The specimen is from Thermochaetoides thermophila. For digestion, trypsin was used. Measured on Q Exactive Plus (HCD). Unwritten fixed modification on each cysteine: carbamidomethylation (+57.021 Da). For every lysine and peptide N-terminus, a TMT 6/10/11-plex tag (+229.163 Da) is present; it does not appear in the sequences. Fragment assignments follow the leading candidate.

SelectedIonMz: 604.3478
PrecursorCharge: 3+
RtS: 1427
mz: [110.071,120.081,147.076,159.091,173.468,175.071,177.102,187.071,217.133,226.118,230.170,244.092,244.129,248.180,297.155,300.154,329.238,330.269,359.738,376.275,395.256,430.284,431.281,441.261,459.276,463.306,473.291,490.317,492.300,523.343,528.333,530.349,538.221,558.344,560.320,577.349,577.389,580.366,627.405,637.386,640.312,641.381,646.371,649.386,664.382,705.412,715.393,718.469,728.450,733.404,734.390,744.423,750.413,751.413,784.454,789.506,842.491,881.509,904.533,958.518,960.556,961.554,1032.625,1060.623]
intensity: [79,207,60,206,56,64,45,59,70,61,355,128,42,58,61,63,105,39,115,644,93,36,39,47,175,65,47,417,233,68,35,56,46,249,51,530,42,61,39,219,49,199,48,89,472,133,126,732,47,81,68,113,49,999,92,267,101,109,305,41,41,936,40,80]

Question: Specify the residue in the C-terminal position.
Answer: Lysine (K).

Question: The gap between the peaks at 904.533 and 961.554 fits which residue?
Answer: The residue matching the gap of 57.021 is glycine (G), residue mass 57.021.

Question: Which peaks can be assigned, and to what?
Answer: y1 +K = 376.275, y2 +N = 490.317, y3 +S = 577.349, y4 +S = 664.382, y5 +S = 751.413, b1 +V = 329.238, b2 +Y = 492.300, b4 +II = 718.469, b5 +A = 789.506, b6 +D = 904.533, b7 +G = 961.554, b8 +V = 1060.623, y2-NH3 = 473.291, y3-NH3 = 560.320, y4-H2O = 646.371, y5-H2O = 733.404, y5-NH3 = 734.390, a3 = 577.389, a8 = 1032.625, int(SS-CO) = 147.076, int(SS) = 175.071, int(AD) = 187.071, int(GVS-H2O) = 226.118, int(ADG) = 244.092, int(GVS) = 244.129, int(IAD) = 300.154, tag ion = 230.170

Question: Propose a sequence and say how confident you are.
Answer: VYIIADGVSSSNK
Confidence in the match: high
Lower-ranked matches: none in contention

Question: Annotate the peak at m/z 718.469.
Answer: Identity of m/z 718.469: b4 - the first 4 residues (VYII), charge 1+.

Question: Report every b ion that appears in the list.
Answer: b1, b2, b4, b5, b6, b7 and b8.

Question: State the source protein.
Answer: Isochorismatase-like domain-containing protein (CTHT_0024050, G0S546, Chaetomium thermophilum), residues 137 to 149.

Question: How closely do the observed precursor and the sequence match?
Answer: The computed m/z is 604.3487; the error is therefore -1.5 ppm.